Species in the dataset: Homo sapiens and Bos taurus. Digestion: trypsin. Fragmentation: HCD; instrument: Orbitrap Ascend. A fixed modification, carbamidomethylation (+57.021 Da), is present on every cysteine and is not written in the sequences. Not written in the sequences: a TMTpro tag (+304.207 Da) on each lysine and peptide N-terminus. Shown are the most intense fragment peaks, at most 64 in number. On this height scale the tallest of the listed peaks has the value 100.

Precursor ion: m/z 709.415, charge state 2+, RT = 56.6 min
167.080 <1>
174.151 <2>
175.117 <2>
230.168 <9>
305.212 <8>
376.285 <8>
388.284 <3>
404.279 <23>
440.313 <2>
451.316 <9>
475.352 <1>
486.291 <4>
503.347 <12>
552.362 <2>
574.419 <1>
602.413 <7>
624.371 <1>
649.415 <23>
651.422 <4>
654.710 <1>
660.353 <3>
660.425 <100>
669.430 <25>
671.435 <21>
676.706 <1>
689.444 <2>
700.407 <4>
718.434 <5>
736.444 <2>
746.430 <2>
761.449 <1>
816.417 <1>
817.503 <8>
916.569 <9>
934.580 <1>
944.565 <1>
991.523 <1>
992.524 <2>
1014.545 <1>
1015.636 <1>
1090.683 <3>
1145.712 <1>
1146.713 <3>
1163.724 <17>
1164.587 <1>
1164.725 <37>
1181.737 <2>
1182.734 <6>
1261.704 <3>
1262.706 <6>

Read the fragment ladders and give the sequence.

Converting the precursor at m/z 709.415 (2+) to neutral mass gives 1416.815 Da.

With water plus a proton (19.018) as the starting point, the y ladder from the C-terminus reads:
y1 451.316: +432.298 = K(+304.21)
y2 552.362: +101.046 = T
y3 649.415: +97.053 = P
y4 816.417: +167.002 = S(+79.97)
y6 1014.545: +198.128 = a gap consistent with V + V
What remains between the final y ion and the whole peptide (MH+)? 403.28 = V with the terminal +304.21

Take a proton (1.007) as the start and read the b series from the N-terminus:
b1 404.279: +403.272 = V with the terminal +304.21
b2 503.347: +99.068 = V
b3 602.413: +99.066 = V

VVVS[Phospho]PTK, calculated mass 1416.824 Da, is the peptide that was matched.

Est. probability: 99%
What each peak is: y(1)+ (451.32) | y(2)+ (552.36) | y(3)+ (649.42) | y(4)+ (816.42) | y(6)+ (1014.55) | b(1)+ (404.28) | b(2)+ (503.35) | b(3)+ (602.41) | y(4)-H3PO4+ (718.43) | y(5)-H3PO4+ (817.50) | y(6)-H3PO4+ (916.57) | b(4)-H3PO4+ (671.44) | a(1)+ (376.29) | a(2)+ (475.35) | a(3)+ (574.42) | precursor-H3PO4++ (660.43) | precursor-H2O++ (700.41) | tag ion (305.21)